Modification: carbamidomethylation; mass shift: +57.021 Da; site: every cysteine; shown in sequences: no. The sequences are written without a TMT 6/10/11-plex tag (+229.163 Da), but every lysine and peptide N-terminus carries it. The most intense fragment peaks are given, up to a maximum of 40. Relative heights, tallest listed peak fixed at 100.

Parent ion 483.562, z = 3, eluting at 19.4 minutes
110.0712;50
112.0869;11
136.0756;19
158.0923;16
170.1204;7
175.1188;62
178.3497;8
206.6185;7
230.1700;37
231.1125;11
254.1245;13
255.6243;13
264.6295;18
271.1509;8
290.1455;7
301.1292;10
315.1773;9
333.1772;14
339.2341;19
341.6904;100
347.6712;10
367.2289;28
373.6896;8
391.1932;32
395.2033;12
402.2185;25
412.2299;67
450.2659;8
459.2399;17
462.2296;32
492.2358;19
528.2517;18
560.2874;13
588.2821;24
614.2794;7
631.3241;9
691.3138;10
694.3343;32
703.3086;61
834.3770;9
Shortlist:
1) GDGEDNRPGM[+15.9949]R: 0.98
Mods: oxidation on M10
Molecular formula: C53[13C]4H94N19[15N]O22S
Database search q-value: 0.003
Precursor neutral mass: 1447.664 Da
Order not fixed by the main ion series: G1-D2, N6-M10
Fragment assignments: 112.09 [imm. R-NH3]; 158.09 [y1-NH3]; 175.12 [y1]; 230.17 [whole tag]; 315.18 [y3-CH4SO]; 341.69 [y6-CH4SO++]; 373.69 [y6++]; 402.22 [b2]; 412.23 [y4-CH4SO]; 459.24 [b3]; 462.23 [p-CH4SO+++]; 560.29 [a4]; 588.28 [b4]; 703.31 [b5]

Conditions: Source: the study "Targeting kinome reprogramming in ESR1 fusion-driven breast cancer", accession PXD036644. The study's record names Homo sapiens and Mus musculus. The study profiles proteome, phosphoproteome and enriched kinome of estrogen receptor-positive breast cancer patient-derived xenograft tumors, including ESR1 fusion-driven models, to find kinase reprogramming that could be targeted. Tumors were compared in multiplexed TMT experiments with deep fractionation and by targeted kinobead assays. Conditions of this sample: material: patient-derived xenograft tumor; clinical group: ER-positive breast cancer; fraction: 04. The proteins were cleaved with trypsin. Instrument and fragmentation method: LTQ Orbitrap, HCD.